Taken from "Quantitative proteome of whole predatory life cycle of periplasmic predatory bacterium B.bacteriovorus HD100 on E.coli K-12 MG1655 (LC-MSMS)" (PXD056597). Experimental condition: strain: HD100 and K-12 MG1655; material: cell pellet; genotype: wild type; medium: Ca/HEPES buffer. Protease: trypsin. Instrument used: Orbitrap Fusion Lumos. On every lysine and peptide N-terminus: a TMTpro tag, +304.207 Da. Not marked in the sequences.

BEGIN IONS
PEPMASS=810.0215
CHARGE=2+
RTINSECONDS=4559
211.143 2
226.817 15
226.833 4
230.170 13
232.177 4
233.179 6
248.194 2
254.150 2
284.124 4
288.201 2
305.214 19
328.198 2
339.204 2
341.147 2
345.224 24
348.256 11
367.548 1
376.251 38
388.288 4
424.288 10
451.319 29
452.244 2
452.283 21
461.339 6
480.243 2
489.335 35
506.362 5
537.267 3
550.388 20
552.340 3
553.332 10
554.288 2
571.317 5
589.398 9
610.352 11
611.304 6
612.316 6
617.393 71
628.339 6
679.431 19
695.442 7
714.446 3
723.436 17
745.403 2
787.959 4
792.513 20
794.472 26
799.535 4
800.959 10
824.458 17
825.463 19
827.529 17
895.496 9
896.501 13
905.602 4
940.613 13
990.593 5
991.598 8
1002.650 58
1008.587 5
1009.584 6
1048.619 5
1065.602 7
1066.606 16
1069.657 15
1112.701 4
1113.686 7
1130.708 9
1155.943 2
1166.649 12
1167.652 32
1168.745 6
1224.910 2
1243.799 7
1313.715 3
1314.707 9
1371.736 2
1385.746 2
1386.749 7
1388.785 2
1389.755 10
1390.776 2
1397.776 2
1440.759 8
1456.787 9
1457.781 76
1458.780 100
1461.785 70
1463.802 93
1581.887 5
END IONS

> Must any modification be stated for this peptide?
Modifications to report: none.

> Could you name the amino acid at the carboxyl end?
The residue is lysine (K).

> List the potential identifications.
- AIQPILEVK [0.99]

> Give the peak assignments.
305.214: tag ion
339.204: int IQP
348.256: a1
376.251: b1
451.319: y1
452.283: int IQPI
461.339: a2
489.335: b2
550.388: y2
552.340: int PILEV
589.398: a3
617.393: b3
679.431: y3
714.446: b4
792.513: y4
799.535: a5
827.529: b5
905.602: y5
940.613: b6
1002.650: y6
1069.657: b7
1112.701: y7-18
1113.686: y7-17
1130.708: y7
1243.799: y8
Probably mixed in: FTGLAPVGPEGLR (2+, m/z 809.47): y2 288.201, y3 345.224, b2 553.332, y5 571.317, b3 610.352, y6 628.339, b4 723.436, b5 794.472, y8 824.458, y9 895.496, b7 990.593, y10 1008.587, y11 1065.602, y12 1166.649